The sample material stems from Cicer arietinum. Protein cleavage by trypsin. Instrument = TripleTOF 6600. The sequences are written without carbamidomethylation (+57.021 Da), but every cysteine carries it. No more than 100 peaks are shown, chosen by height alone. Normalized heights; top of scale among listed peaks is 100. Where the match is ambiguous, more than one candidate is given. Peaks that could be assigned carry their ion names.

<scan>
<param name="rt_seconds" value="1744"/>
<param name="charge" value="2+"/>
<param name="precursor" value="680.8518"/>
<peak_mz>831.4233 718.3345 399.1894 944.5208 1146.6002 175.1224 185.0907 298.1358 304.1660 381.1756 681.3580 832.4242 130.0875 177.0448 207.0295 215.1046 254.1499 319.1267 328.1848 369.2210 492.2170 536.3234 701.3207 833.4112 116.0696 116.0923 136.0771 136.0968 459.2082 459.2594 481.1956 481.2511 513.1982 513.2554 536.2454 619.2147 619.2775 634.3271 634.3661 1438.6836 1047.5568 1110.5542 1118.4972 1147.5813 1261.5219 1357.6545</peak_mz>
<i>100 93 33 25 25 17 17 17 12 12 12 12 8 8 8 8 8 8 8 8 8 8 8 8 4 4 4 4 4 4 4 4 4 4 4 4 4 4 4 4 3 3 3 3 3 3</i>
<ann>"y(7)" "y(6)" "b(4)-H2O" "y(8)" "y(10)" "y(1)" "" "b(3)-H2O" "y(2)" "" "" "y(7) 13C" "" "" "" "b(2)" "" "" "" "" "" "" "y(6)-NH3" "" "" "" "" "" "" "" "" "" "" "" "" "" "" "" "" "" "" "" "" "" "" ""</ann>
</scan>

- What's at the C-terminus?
  Arginine, R.

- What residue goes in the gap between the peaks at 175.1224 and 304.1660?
  The gap amounts to 129.0436; the matching residue is glutamate (E) at residue mass 129.0426.

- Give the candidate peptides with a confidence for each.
  VDTTILGLDEER
Probability: 99%
Alternatives: nothing close